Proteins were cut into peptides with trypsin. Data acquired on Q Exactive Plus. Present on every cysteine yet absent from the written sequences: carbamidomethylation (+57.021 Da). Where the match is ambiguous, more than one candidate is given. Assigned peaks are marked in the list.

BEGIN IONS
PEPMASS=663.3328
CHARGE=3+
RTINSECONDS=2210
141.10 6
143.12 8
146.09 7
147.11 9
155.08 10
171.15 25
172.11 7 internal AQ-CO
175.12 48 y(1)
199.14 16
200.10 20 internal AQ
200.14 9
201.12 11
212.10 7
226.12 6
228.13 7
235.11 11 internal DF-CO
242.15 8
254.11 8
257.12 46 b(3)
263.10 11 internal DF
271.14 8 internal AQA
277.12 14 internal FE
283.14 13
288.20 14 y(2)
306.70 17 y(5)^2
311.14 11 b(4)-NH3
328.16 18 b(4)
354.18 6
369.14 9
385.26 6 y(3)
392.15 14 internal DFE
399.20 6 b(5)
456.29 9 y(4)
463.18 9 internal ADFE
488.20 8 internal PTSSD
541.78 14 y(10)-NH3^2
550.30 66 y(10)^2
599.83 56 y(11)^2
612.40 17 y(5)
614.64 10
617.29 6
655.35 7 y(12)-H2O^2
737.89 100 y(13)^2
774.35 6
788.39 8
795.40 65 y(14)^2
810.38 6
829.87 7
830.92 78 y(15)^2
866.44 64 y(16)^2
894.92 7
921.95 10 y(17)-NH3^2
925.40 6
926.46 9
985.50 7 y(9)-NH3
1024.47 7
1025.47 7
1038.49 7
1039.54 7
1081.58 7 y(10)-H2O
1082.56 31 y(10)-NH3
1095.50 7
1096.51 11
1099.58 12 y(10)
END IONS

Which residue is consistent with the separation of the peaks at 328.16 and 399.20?
The residue mass of alanine (A) is 71.04, which matches the gap of 71.04.

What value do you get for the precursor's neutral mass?
The neutral mass is 1986.977 Da, from (m/z − 1.00728) × 3.

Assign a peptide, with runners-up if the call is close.
GAQAADFEVPTSSDRAPIR
Probability: 0.99